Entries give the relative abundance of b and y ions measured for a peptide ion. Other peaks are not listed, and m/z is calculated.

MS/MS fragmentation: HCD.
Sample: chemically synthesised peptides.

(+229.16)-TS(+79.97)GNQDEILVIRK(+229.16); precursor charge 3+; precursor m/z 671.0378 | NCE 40
266.692[4.0] "y2 2+"
323.234[5.0] "y3 2+"
331.218[34.0] "b1"
372.768[11.0] "y4 2+"
376.276[100.0] "y1"
485.852[54.0] "y6 2+"
498.216[5.0] "b2"
532.377[9.0] "y2"
550.374[88.0] "y7 2+"
607.887[6.0] "y8 2+"
645.461[11.0] "y3"
669.281[7.0] "b4"
671.916[12.0] "y9 2+"
728.938[8.0] "y10 2+"
744.529[12.0] "y4"
757.449[25.0] "y11 2+"
857.613[10.0] "y5"
912.366[8.0] "b6"
970.697[6.0] "y6"
1041.409[14.0] "b7"
1099.740[5.0] "y7"
1154.493[3.0] "b8"
1214.767[5.0] "y8"

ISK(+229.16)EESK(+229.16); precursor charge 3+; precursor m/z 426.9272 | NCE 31
201.123[12.0] "b2"
232.158[2.0] "y2 2+"
344.216[4.0] "b4 2+"
376.276[26.0] "y1"
408.737[2.0] "b5 2+"
463.308[73.0] "y2"
539.829[40.0] "y5 2+"
558.381[9.0] "b3"
583.345[100.0] "y6 2+"
592.350[23.0] "y3"
721.393[12.0] "y4"

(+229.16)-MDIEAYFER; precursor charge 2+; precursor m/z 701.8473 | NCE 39
175.119[100.0] "y1"
304.162[7.0] "y2"
361.211[22.0] "b1"
451.230[5.0] "y3"
476.238[93.0] "b2"
589.322[25.0] "b3"
614.293[8.0] "y4"
685.330[48.0] "y5"
718.364[77.0] "b4"
789.401[91.0] "b5"
814.373[12.0] "y6"
927.457[63.0] "y7"
952.465[51.0] "b6"
1042.484[26.0] "y8"
1099.533[13.0] "b7"
1228.576[16.0] "b8"

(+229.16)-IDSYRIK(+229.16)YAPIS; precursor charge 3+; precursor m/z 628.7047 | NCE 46
106.050[5.0] "y1"
219.134[9.0] "y2"
316.187[19.0] "y3"
343.254[29.0] "b1"
432.742[18.0] "b5 2+"
458.281[100.0] "b2"
489.285[3.0] "b6 2+"
545.313[71.0] "b3"
667.913[13.0] "b7 2+"
670.400[18.0] "y9 2+"
708.377[31.0] "b4"
713.916[9.0] "y10 2+"
749.445[14.0] "b8 2+"
864.478[17.0] "b5"
977.562[26.0] "b6"

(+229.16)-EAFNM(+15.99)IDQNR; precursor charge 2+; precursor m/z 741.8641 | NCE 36
175.119[25.6] "y1"
289.162[7.8] "y2"
359.213[40.0] "b1"
417.220[100.0] "y3"
430.250[32.2] "b2"
532.247[7.8] "y4"
577.318[26.7] "b3"
645.331[11.1] "y5"
691.361[53.3] "b4"
838.397[8.9] "b5"
951.481[2.2] "b6"
1066.508[7.8] "b7"
1124.515[2.2] "y9"
1308.609[2.2] "b9"

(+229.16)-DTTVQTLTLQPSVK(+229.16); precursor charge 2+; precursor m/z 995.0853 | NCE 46
345.197[85.0] "b1"
376.276[57.0] "y1"
446.245[60.0] "b2"
475.344[19.0] "y2"
547.292[100.0] "b3"
562.376[13.0] "y3"
646.361[52.0] "b4"
659.429[40.0] "y4"
774.419[46.0] "b5"
875.467[18.0] "b6"
988.551[5.0] "b7"
1089.599[3.0] "b8"

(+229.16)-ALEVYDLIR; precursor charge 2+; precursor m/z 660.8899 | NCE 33
175.119[44.0] "y1"
288.203[3.0] "y2"
301.207[23.0] "b1"
401.287[77.0] "y3"
414.291[14.0] "b2"
516.314[4.0] "y4"
543.334[28.0] "b3"
642.402[31.0] "b4"
679.377[6.0] "y5"
778.446[15.0] "y6"
805.466[9.0] "b5"
907.488[10.0] "y7"
920.493[100.0] "b6"
1020.572[19.0] "y8"
1033.577[31.0] "b7"
1146.661[12.0] "b8"

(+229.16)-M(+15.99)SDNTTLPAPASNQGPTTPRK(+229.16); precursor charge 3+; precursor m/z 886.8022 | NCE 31
493.303[7.1] "y7 2+"
579.265[14.3] "b3"
741.915[64.3] "y12 2+"
825.960[100.0] "y14 2+"
882.502[28.6] "y15 2+"
895.403[21.4] "b6"
928.578[7.1] "y6"
933.026[7.1] "y16 2+"
985.599[21.4] "y7"
1008.487[35.7] "b7"
1040.571[21.4] "y18 2+"
1141.601[7.1] "y20 2+"
1176.577[14.3] "b9"
1482.823[14.3] "y12"
1650.912[14.3] "y14"

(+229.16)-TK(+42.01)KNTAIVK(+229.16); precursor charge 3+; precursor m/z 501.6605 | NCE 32
294.718[1.0] "y3 2+"
315.213[18.0] "b3 2+"
372.234[17.0] "b4 2+"
376.276[66.0] "y1"
422.758[14.0] "b5 2+"
458.277[13.0] "b6 2+"
475.344[100.0] "y2"
514.819[3.0] "b7 2+"
588.428[69.0] "y3"
629.418[12.0] "b3"
659.465[37.0] "y4"
743.461[3.0] "b4"
760.513[5.0] "y5"
844.509[2.0] "b5"
874.556[3.0] "y6"
915.546[2.0] "b6"

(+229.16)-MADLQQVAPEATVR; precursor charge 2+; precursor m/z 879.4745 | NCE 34
175.119[30.0] "y1"
274.187[4.0] "y2"
361.211[31.0] "b1"
375.235[4.0] "y3"
432.248[21.0] "b2"
446.272[35.0] "y4"
547.275[100.0] "b3"
575.315[1.0] "y5"
660.359[23.0] "b4"
672.367[33.0] "y6"
743.405[31.0] "y7"
788.417[31.0] "b5"
842.473[18.0] "y8"
916.476[36.0] "b6"
970.532[19.0] "y9"
1015.544[37.0] "b7"
1086.582[40.0] "b8"
1098.590[19.0] "y10"
1211.674[49.0] "y11"
1312.677[5.0] "b10"
1326.701[16.0] "y12"
1383.714[3.0] "b11"
1397.738[22.0] "y13"
1484.762[2.0] "b12"
1583.830[4.0] "b13"

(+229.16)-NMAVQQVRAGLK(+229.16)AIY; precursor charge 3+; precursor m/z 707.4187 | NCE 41
182.081[6.0] "y1"
295.165[2.0] "y2"
344.213[66.0] "b1"
475.254[52.0] "b2"
546.291[100.0] "b3"
578.827[12.0] "b8 2+"
610.390[2.0] "y9 2+"
642.856[5.0] "b10 2+"
645.359[62.0] "b4"
674.419[4.0] "y10 2+"
699.398[4.0] "b11 2+"
723.460[13.0] "y4"
773.418[31.0] "b5"
787.983[5.0] "y12 2+"
823.501[7.0] "y13 2+"
878.027[7.0] "b12 2+"
889.021[5.0] "y14 2+"
893.566[12.0] "y6"
901.476[19.0] "b6"
964.603[12.0] "y7"
1000.545[6.0] "b7"